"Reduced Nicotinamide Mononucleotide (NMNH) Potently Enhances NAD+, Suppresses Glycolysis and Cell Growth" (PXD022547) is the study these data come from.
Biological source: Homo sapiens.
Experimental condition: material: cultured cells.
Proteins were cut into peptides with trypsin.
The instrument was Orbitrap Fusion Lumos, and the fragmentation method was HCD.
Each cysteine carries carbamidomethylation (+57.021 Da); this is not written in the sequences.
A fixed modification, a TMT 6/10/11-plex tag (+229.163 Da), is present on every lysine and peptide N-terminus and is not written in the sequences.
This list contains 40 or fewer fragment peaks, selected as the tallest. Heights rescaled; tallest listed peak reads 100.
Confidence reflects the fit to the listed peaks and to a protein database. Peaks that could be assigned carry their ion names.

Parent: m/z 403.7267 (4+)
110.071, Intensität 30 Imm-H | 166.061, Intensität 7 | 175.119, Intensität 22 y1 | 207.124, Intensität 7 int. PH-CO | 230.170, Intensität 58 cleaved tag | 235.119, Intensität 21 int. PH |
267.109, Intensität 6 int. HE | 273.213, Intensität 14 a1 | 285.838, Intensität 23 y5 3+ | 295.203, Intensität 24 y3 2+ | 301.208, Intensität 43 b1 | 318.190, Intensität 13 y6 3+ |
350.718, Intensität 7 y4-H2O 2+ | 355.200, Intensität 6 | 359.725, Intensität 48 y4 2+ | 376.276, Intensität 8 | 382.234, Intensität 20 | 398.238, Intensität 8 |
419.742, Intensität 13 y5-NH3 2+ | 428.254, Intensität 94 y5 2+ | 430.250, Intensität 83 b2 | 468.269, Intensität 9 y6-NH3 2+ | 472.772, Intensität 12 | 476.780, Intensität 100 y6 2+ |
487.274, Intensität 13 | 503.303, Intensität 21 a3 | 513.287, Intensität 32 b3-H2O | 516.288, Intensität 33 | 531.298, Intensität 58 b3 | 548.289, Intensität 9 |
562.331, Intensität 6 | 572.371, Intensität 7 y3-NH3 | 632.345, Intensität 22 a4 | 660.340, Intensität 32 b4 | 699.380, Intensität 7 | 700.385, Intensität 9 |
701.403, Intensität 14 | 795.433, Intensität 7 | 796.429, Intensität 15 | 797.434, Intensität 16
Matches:
1. AETEPHEGKR (99%)
Calculated monoisotopic mass: 1610.8782 Da; Precursor mass error: -0.3 ppm; Source protein: Protein BUD31 homolog (BUD31, P41223); Organism: Homo sapiens; Precursor neutral mass: 1610.878 Da; Peptide ends: one end was not made by the enzyme; Order not shown by the fragments: G8-K9